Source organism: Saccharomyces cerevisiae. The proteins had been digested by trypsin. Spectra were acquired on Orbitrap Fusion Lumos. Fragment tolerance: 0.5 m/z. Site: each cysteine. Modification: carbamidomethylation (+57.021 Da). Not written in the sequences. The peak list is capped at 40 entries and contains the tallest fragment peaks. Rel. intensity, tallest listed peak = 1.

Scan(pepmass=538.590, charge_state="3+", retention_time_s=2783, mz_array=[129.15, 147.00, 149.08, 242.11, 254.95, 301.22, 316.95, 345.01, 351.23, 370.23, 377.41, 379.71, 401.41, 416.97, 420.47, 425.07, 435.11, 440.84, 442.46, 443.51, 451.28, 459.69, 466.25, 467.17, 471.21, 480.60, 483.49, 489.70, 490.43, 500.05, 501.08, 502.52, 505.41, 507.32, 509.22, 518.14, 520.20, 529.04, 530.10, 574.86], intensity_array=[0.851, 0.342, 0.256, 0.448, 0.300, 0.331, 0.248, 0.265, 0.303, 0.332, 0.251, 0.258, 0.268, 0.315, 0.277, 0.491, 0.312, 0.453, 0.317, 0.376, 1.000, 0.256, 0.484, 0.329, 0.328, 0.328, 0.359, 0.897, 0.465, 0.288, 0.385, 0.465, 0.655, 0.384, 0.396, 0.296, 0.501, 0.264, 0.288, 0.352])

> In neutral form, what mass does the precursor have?
Mass (neutral) 1612.748 Da, computed as (m/z − 1.00728) × 3.

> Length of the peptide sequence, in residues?
The peptide is 14 residues long.

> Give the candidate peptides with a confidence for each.
KAGLINDDS(+79.97)DKTEK 0.90

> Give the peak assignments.
y1-H2O+ or b3++ 129.15; y1+ 147.00; b4+ 370.23; y3+ 377.41; b5+ 483.49; y4+ 505.41; y8++ 509.22

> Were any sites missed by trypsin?
The count is 2, after K1 and K11.

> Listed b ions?
b4 and b5.

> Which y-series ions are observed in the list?
y1, y3, y4 and y8.